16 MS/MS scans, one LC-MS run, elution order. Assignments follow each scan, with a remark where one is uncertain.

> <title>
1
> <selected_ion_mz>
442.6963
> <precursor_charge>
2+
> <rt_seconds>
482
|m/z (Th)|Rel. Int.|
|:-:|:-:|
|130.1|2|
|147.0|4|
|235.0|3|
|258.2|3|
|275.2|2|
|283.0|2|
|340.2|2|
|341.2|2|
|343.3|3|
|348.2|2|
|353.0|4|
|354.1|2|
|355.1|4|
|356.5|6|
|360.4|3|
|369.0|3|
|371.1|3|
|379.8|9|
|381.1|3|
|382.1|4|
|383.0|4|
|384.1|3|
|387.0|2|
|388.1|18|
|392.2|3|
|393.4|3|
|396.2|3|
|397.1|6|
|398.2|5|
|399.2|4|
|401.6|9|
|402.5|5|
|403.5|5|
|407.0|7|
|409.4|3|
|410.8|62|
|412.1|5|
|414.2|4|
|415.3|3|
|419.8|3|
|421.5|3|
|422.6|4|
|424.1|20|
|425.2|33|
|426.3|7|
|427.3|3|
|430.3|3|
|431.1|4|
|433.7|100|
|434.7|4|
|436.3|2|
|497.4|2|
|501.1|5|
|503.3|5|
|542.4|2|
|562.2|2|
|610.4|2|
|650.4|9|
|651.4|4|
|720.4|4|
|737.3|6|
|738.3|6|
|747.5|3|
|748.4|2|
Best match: M(ox)SM(ox)DLQK [very strong]
Annotation:
precursor-18^2+	433.7
y3	388.1
y5	650.4
b6	738.3
y6	737.3
y4	503.3
y1	147.0
b3	382.1
y5 isotope	651.4
y2-17	258.2
b2	235.0
y2	275.2

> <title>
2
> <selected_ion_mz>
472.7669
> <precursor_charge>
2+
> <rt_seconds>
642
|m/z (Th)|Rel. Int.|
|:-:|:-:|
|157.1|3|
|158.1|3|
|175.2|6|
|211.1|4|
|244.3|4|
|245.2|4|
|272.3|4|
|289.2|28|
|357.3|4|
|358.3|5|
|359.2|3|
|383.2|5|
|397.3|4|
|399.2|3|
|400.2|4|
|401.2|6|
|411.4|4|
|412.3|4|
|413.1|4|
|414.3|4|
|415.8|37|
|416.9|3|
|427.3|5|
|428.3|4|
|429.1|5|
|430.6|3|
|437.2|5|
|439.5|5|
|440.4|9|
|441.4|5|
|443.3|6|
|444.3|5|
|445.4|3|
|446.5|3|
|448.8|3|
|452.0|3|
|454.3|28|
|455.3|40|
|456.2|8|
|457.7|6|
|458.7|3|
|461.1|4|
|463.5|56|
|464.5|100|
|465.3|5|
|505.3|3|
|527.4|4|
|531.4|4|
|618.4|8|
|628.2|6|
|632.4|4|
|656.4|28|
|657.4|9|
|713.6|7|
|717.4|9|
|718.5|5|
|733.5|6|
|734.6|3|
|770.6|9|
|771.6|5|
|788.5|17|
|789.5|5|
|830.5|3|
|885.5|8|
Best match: RAVLSEGGR [very strong]
Annotation:
precursor-18^2+	463.5
b6	656.4
y3	289.2
y8	788.5
y7	717.4
b8	770.6
b4	440.4
b6 isotope	657.4
y6	618.4
b7	713.6
y4-17	401.2
y1	175.2
y7 isotope	718.5
y8 isotope	789.5
y3-17	272.3
b5	527.4
b2-17	211.1
y4-18	400.2
y5	505.3

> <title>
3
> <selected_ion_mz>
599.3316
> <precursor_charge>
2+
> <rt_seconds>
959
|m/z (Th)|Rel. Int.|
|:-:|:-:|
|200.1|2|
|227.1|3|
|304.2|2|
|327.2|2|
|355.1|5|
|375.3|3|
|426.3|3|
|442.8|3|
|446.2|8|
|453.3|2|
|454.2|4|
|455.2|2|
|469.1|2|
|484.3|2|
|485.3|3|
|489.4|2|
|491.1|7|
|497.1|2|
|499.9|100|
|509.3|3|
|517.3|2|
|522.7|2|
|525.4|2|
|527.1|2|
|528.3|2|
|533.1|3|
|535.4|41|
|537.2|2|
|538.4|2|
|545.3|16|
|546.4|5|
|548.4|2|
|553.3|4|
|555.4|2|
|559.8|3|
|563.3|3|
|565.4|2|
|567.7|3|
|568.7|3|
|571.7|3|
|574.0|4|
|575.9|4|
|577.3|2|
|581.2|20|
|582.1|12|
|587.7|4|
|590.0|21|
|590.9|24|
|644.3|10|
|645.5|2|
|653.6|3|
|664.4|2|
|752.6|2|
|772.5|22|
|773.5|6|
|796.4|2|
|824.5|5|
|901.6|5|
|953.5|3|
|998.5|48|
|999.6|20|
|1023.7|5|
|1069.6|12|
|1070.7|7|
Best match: KAPEQVVAAER [very strong]
Annotation:
y9^2+	499.9
y9	998.5
y10^2+	535.4
y7	772.5
precursor-18^2+	590.0
y9 isotope	999.6
y5	545.3
y10	1069.6
y6	644.3
y4	446.2
y10 isotope	1070.7
y7 isotope	773.5
y5 isotope	546.4
y3	375.3
b4	426.3
b2	200.1
y6 isotope	645.5
y5-17	528.3
b5-17	537.2
y2	304.2

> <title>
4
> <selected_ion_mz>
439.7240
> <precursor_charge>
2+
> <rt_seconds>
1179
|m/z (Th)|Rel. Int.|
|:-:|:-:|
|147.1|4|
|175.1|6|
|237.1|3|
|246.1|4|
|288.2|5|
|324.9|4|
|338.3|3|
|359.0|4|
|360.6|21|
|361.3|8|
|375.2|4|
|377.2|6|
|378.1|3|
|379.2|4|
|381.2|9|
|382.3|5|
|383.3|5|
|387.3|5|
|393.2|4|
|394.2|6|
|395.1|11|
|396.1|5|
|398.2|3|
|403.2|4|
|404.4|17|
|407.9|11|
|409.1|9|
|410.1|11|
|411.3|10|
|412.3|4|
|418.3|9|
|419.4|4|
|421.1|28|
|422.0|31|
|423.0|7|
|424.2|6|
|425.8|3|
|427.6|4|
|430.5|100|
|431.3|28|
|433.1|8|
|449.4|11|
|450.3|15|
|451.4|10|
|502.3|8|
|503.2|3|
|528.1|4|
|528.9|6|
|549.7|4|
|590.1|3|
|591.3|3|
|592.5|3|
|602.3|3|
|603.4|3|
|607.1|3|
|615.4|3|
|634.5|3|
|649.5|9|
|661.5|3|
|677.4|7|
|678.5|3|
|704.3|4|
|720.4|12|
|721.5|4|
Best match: ASAM(ox)DVIR [very strong]
Annotation:
precursor-18^2+	430.5
y6^2+	360.6
y7^2+	404.4
y6	720.4
y5	649.5
y4	502.3
b4	377.2
y1	175.1
y3	387.3
y2	288.2
b7	704.3
y6 isotope	721.5
b6	591.3
y4 isotope	503.2

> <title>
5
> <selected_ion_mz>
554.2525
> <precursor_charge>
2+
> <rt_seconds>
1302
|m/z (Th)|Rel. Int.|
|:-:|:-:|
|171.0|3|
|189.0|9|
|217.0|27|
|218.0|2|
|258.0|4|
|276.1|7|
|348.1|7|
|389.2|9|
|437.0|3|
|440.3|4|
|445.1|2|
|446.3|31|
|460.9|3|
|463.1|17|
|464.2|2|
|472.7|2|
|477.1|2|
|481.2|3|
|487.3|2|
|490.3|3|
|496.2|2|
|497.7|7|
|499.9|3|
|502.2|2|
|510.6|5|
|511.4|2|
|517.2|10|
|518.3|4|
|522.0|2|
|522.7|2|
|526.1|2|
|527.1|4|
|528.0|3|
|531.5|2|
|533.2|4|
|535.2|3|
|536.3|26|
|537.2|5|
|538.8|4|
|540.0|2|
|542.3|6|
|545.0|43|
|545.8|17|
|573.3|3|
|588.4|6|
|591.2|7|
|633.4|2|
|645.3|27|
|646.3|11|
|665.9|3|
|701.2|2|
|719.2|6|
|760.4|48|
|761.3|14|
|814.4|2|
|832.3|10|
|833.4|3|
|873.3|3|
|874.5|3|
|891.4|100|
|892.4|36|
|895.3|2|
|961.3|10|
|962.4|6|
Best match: SEMDGAQIEK [very strong]
Annotation:
y8	891.4
y7	760.4
precursor-18^2+	545.0
y8 isotope	892.4
y8^2+	446.3
b2	217.0
y6	645.3
b4	463.1
y7 isotope	761.3
y6 isotope	646.3
y4	517.2
b9	961.3
b8	832.3
y3	389.2
a2	189.0
b3	348.1
b6	591.2
y2	276.1
y5	588.4
b7	719.2
b9 isotope	962.4
y4 isotope	518.3
y2-18	258.0
b8 isotope	833.4
y8-18	873.3
b7-18	701.2
b4 isotope	464.2
b4-18	445.1

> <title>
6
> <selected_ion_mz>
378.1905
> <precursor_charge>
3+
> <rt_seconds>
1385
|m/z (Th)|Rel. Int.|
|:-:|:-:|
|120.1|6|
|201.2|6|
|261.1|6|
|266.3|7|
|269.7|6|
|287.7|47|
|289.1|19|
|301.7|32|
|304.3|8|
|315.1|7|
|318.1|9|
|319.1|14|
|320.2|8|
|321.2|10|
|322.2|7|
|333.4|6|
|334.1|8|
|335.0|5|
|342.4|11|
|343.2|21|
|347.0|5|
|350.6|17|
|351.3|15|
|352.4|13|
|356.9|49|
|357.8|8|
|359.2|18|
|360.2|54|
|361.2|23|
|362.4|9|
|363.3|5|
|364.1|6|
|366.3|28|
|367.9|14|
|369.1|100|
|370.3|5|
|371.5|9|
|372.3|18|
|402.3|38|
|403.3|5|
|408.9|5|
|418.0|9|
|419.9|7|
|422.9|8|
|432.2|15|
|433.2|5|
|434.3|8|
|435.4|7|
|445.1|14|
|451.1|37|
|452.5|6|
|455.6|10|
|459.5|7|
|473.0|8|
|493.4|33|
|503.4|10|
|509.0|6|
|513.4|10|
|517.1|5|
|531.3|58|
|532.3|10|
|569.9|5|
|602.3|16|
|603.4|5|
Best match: FM(ox)HVAELNR [very strong]
Annotation:
y4	531.3
y3	402.3
y8^2+	493.4
y5^2+ or b5^2+	301.7
b6^2+	366.3
y2	289.1
precursor-18^3+	372.3
y5 or b5	602.3
b3	432.2
y4 isotope	532.3
b7^2+	422.9
y7^2+	419.9
y3 isotope	403.3
b3 isotope	433.2

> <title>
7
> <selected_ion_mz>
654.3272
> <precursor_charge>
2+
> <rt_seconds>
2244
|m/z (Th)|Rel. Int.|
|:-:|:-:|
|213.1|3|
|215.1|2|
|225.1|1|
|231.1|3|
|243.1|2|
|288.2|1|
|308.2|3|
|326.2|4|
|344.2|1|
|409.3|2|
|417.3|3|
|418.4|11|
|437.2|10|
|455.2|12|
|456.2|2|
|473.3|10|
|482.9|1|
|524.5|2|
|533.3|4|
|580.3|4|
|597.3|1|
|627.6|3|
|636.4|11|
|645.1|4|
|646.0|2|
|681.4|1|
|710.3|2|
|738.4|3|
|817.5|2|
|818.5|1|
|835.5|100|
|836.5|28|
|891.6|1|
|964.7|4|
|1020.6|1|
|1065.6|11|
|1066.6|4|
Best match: EITEPGTYEIR [very strong]
Annotation:
y7	835.5
y7 isotope	836.5
b4-18	455.2
y9	1065.6
y7^2+	418.4
b4	473.3
y9 isotope	1066.6
y8	964.7
b3-18	326.2
y9^2+	533.3
y4	580.3
y3	417.3
y6	738.4
y7-18^2+	409.3
b7-18	710.3
y9-18^2+	524.5
b4-18 isotope	456.2
b3	344.2
b9	1020.6

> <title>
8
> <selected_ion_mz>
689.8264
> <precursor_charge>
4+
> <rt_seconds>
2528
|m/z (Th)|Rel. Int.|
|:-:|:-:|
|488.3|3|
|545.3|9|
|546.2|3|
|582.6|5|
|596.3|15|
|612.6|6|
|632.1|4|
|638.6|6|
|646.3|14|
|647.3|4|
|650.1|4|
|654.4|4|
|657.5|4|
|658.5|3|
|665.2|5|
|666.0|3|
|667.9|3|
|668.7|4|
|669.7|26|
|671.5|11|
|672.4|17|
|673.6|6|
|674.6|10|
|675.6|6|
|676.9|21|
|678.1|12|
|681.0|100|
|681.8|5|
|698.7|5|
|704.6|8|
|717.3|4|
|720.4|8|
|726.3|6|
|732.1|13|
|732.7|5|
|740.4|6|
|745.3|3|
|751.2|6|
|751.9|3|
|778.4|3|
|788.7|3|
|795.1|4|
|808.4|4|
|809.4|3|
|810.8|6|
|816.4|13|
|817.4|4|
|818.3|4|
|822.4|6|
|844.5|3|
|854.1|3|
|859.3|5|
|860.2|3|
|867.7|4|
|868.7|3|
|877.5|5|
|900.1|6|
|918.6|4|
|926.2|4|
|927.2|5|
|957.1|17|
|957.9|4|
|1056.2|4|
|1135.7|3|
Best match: YEDIKENITM(ox)REEMNPTTGIAER [weak] or YEDIKENITMREEM(ox)NPTTGIAER [weak]
Annotation, taking the likeliest candidate:
b15^2+	957.1
y6	646.3
y12^2+	674.6
y5	545.3
b17^3+	704.6
y6 isotope	647.3
y8	844.5
b6	778.4
y5 isotope	546.2
y4	488.3

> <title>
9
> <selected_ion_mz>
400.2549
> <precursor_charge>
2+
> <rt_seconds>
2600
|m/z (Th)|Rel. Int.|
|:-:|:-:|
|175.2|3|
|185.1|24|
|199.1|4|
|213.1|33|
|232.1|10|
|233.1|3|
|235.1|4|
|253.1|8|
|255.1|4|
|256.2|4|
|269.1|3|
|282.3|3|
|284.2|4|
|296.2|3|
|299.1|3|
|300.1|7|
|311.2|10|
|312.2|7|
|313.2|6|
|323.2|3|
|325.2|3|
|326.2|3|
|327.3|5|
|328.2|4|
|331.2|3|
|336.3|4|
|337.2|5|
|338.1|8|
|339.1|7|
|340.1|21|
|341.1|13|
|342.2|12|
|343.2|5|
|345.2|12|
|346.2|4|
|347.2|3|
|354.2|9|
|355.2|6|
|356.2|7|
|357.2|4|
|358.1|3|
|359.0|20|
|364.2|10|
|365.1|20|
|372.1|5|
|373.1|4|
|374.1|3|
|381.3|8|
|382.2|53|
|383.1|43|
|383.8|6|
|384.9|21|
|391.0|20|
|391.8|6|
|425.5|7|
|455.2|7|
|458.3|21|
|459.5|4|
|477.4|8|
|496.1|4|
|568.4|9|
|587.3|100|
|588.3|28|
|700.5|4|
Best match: LVEILGR [strong]
Annotation:
y5	587.3
b2	213.1
y5 isotope	588.3
a2	185.1
y4	458.3
precursor-18^2+	391.0
b3	342.2
y3	345.2
y2	232.1
b5	568.4
b4	455.2
y4 isotope	459.5
y1	175.2

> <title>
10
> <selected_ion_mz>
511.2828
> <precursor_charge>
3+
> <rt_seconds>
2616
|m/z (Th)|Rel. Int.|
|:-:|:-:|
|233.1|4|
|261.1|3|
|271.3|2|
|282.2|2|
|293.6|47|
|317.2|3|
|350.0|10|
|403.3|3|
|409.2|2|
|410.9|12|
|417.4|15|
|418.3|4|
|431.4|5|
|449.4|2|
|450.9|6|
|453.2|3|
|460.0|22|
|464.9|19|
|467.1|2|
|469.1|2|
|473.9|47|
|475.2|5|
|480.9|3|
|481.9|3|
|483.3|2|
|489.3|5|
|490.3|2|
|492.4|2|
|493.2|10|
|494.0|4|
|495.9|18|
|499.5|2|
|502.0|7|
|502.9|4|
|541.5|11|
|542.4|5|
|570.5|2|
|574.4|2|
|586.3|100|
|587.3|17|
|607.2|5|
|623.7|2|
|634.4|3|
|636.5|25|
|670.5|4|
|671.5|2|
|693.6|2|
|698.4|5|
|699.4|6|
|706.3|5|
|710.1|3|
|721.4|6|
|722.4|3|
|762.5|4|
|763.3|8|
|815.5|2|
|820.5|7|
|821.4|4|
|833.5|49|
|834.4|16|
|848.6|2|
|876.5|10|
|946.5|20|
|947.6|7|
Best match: LFTKEDVIPAGVDK [very strong]
Annotation:
y6 or b11^2+	586.3
b7	833.5
y6^2+	293.6
b8^2+ or y13^3+	473.9
y12^2+	636.5
b8	946.5
b8-18^2+	464.9
b7 isotope	834.4
b7^2+	417.4
y7^2+	350.0
b8 isotope	947.6
y7	699.4
y5	489.3
b2	261.1
b13^2+	693.6

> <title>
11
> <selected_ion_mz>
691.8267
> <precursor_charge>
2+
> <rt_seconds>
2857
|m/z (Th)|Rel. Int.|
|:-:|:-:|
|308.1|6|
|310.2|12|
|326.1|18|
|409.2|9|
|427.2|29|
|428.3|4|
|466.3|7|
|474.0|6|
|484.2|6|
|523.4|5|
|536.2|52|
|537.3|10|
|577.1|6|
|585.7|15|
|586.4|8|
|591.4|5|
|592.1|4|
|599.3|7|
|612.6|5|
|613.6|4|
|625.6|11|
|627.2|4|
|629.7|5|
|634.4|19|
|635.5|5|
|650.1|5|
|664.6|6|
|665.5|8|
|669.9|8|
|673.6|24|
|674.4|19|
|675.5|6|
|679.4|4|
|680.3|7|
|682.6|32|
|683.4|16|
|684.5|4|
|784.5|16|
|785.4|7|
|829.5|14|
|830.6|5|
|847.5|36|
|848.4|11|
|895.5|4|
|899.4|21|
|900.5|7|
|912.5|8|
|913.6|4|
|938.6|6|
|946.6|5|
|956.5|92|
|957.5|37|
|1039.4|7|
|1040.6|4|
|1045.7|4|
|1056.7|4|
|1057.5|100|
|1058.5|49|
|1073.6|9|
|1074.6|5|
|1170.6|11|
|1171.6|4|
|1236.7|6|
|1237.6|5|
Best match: DPITGDTFPEYK [very strong]
Annotation:
y9	1057.5
y8	956.5
y4	536.2
y9 isotope	1058.5
y8 isotope	957.5
b8	847.5
precursor-18^2+	682.6
b4	427.2
y7	899.4
y11^2+	634.4
b3	326.1
y6	784.5
y10^2+	585.7
b8-18	829.5
y2	310.2
y10	1170.6
b8 isotope	848.4
y4 isotope	537.3
b10	1073.6
b4-18	409.2
y6 isotope	785.4
y7 isotope	900.5
b6	599.3
b5-18	466.3
y9-18	1039.4
b5	484.2
b3-18	308.1
b8-18 isotope	830.6
b10 isotope	1074.6
y10 isotope	1171.6
b4 isotope	428.3

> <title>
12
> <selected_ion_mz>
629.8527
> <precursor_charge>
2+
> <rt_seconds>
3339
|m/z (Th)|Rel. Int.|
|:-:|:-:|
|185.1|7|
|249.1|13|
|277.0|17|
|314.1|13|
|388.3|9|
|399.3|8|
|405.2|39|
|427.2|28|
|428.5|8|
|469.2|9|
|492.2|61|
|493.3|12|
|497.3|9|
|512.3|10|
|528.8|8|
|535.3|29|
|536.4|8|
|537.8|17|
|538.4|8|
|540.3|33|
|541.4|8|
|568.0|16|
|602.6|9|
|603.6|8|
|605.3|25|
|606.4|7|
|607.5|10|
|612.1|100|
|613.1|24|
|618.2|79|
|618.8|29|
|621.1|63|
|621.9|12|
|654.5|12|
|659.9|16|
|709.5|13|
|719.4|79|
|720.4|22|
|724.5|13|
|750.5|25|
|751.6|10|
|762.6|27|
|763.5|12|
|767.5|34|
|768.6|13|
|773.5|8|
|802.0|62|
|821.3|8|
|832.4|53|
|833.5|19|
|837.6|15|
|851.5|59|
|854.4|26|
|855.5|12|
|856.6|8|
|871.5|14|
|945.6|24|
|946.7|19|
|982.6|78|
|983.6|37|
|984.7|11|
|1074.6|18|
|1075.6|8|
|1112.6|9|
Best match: ALEILNLSTER [very strong]
Annotation:
y6	719.4
precursor-18^2+	621.1
y4	492.2
y7	832.4
y3	405.2
b7	767.5
b5	540.3
b4	427.2
b8	854.4
b7-17	750.5
y5	605.3
y8	945.6
y6 isotope	720.4
y7 isotope	833.5
y9	1074.6
y9^2+	537.8
b7 isotope	768.6
b3	314.1
b8 isotope	855.5
b6	654.5
y4 isotope	493.3
b7-17 isotope	751.6
a5	512.3
b5 isotope	541.4
y9 isotope	1075.6
y9-18^2+	528.8
a4	399.3
b2	185.1
y5 isotope	606.4

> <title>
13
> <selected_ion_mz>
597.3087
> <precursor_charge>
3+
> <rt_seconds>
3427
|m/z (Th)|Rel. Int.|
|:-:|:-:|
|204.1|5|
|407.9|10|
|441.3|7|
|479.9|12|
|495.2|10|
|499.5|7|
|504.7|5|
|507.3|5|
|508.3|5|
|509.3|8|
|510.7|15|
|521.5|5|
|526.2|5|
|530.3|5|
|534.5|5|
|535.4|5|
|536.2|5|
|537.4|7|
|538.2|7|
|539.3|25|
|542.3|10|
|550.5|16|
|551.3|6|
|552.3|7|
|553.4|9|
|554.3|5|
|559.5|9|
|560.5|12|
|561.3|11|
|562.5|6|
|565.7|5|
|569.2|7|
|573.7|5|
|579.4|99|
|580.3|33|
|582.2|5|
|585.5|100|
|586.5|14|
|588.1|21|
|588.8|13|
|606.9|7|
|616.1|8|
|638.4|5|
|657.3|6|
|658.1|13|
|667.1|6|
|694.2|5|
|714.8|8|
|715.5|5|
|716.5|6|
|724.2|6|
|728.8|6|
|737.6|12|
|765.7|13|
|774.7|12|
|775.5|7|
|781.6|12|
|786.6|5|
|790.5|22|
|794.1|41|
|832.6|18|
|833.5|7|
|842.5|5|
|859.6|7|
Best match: EITDTLDAVGNTTAAIGK [strong]
Annotation:
b16^2+	794.1
y9	832.6
y12-18^2+	550.5
y16-18^2+	765.7
b15^2+	737.6
y16^2+	774.7
b9^2+	479.9
y6	560.5
y9-18^2+	407.9
b5-18 or y6-18	542.3
y12^2+	559.5
y13^2+ or b12^2+	616.1
y9 isotope	833.5
b8	859.6
y15^2+	724.2
y2	204.1

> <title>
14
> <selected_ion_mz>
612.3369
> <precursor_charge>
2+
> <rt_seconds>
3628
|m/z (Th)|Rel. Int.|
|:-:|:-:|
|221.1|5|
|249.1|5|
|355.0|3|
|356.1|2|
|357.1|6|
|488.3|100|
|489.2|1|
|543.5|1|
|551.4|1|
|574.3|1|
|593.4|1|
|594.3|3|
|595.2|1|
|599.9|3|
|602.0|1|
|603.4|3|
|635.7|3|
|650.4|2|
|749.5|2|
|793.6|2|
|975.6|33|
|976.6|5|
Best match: TFPEVVTVFGK [strong]
Annotation:
y9^2+	488.3
y9	975.6
y9 isotope	976.6
b2	249.1
a2	221.1
precursor-18^2+	603.4
b5	574.3

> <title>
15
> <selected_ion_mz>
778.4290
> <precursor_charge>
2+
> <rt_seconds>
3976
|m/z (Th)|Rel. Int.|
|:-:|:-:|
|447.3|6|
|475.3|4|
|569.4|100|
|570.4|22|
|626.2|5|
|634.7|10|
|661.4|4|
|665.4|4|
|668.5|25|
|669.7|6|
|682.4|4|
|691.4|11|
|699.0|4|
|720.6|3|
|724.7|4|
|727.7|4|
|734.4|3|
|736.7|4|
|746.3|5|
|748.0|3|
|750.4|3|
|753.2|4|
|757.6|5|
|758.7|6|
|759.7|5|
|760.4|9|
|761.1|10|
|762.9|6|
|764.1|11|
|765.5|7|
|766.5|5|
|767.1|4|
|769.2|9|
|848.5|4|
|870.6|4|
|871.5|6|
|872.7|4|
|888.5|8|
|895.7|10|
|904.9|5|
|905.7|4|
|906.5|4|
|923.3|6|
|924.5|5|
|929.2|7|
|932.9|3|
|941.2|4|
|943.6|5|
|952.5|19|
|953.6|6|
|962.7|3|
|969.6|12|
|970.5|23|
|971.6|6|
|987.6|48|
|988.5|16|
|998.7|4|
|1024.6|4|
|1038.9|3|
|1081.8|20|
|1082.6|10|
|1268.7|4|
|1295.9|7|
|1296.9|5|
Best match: IM(ox)DVGENLVPALLR [very strong]
Annotation:
y5	569.4
b9	987.6
y6	668.5
b9-17	970.5
y5 isotope	570.4
y10	1081.8
b9 isotope	988.5
b9-18	969.6
y10 isotope	1082.6
y8	895.7
b8	888.5
y12	1295.9
y6 isotope	669.7
b9-17 isotope	971.6
b8-17	871.5
a4	447.3
y12 isotope	1296.9
b8-17 isotope	872.7
b6	661.4
b8-18	870.6
b4	475.3
y9	1024.6
b12	1268.7

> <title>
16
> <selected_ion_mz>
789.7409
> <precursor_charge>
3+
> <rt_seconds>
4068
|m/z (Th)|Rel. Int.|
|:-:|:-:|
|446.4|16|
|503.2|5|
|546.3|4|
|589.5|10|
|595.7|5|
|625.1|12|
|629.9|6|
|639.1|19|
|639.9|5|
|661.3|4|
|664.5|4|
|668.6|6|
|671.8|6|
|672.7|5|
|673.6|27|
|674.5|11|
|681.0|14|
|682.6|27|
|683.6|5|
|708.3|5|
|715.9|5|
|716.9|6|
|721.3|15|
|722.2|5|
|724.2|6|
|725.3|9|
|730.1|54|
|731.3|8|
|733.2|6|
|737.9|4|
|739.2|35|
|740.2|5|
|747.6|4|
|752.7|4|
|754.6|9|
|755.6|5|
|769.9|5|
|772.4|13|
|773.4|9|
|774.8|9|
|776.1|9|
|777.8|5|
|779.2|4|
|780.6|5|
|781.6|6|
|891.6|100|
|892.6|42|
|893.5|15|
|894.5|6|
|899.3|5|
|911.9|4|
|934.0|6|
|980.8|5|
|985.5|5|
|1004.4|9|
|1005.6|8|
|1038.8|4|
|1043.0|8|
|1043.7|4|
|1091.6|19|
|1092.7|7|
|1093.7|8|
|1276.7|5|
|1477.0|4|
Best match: LGIDFDKTTGEVSLPINASFDK [strong]
Annotation:
y8	891.6
y8 isotope	892.6
b14^2+ or y14^2+	739.2
b13^2+	682.6
b12^2+	639.1
y10	1091.6
y8^2+	446.4
y6	681.0
b7-17	772.4
b11^2+	589.5
y9	1004.4
y10 isotope	1092.7
b12	1276.7
y11^2+	595.7
b6	661.3
b5	546.3

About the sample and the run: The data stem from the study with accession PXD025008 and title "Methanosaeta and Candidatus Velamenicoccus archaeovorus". The enzyme used for digestion was trypsin. Mass spectrometer: LTQ Orbitrap Velos. Fragmentation method: CID. Fragments were measured at unit resolution, so match them within 0.5 m/z.